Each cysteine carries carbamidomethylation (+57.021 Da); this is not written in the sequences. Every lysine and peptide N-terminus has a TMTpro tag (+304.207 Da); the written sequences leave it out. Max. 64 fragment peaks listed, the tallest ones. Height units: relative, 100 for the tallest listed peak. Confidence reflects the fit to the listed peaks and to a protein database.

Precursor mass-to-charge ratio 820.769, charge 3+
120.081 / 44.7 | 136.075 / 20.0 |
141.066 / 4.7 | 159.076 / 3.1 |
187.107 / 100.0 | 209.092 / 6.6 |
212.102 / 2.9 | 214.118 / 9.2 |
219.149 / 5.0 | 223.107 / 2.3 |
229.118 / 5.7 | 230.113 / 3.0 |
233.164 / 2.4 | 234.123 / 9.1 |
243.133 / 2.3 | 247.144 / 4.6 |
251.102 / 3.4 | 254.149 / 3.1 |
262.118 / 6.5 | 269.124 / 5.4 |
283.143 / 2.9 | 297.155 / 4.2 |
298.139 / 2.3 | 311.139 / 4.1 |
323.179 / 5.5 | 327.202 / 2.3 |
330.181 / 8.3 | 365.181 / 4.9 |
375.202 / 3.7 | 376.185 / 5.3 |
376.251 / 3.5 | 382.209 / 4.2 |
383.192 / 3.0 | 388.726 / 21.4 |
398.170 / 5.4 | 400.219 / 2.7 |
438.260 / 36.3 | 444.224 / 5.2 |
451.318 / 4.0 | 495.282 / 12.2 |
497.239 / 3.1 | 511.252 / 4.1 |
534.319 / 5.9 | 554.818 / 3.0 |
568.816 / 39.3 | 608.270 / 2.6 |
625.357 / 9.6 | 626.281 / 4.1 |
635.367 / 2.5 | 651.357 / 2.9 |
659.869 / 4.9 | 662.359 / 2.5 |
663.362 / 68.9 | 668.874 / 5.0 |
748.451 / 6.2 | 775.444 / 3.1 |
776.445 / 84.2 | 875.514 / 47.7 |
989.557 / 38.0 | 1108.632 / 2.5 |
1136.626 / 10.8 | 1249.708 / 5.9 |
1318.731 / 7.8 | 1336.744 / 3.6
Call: AGTELVNFLSYFVELGTQPA
ID confidence: firm, 99%
Other possibilities: none close
PTMs: only the fixed ones
Monoisotopic mass: 2459.2909 Da
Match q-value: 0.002
From protein: Apolipoprotein A-II (APOA2, P02652)
Position in protein: 79-98
Precursor neutral mass: 2459.285 Da
Residues the ladder does not order: G2-T3, Y11-Q18, P19-A20
Identified fragments: y2 187.107; b5 776.445; b4 663.362; b6 875.514; Imm-F 120.081; b7 989.557; Imm-Y 136.075; b8 1136.626; internal VN 214.118; internal NF-CO 234.123; b10-H2O 1318.731; internal NF 262.118; a5 748.451; b9 1249.708; b3 534.319; internal VE 229.118; internal SYF 398.170; internal FVE 376.185; internal FV-CO 219.149; internal GT-H2O 141.066; internal FV 247.144; y3-H2O 297.155; internal YF 311.139; internal FLSY 511.252; internal NFL 375.202; b10 1336.744; b1 376.251; internal SY 251.102; internal GT 159.076; internal SYFV 497.239; internal TQ 230.113; internal TQ-H2O 212.102; internal YF-CO 283.143; internal LGTQ 400.219; a4 635.367; a8 1108.632; internal EL 243.133; internal SY-CO 223.107; y3-NH3 298.139; internal LVN 327.202

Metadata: Species of origin: Homo sapiens. Peptides were produced with trypsin as the protease. The fragmentation method was HCD, and the measurements were made on Orbitrap Exploris 480.